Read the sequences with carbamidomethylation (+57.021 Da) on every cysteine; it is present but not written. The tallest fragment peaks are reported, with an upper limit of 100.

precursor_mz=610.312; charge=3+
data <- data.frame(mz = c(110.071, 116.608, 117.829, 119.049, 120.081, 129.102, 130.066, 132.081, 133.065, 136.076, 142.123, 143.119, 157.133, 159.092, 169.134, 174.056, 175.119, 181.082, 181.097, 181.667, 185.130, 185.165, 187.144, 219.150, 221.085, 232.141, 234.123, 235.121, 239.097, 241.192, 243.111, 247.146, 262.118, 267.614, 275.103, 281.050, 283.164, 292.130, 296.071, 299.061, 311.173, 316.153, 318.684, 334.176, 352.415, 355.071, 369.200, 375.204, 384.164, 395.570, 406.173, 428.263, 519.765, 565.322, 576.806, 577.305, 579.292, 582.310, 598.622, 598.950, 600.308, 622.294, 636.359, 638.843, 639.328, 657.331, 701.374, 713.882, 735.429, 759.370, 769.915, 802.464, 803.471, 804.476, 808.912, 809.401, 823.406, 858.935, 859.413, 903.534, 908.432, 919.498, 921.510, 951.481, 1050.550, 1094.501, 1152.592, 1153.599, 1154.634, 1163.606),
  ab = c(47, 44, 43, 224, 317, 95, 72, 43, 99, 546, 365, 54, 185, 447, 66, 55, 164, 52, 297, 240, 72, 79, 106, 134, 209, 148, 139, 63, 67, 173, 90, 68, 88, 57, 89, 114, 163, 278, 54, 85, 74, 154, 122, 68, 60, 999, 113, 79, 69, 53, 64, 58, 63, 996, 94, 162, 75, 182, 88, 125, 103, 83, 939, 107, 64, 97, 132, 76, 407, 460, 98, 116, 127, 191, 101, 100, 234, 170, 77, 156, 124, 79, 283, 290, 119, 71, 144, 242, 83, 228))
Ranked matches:
1. YQNFIGGQWVAPVHGR (prob. 0.99)
Formula: C85H121N25O21 | Monoisotopic mass: 1827.9169 Da | Bonds covered: 10 of 15 | Measured neutral mass: 1827.914 Da | Order not shown by the fragments: Y1-Q2, F4-I5, G6-Q8, P12-V13
Fragment ions:
  565.322 y5
  636.359 y6
  136.076 Imm-Y
  159.092 Imm-W
  735.429 y7
  120.081 Imm-F
  921.510 y8
  292.130 b2
  1163.606 y11
  582.310 y11 2+
  175.119 y1
  283.164 y5 2+
  232.141 y2
  908.432 b8
  318.684 y6 2+
  369.200 y3
  243.111 internal GGQ
  275.103 b2-NH3
  375.204 internal NFI
  1094.501 b9
  406.173 b3
  110.071 Imm-H

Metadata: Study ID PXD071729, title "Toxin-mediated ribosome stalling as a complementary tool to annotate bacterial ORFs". Taxon: Mycobacterium tuberculosis H37Rv. The peptides come from proteins digested with trypsin. The instrument was Orbitrap Eclipse.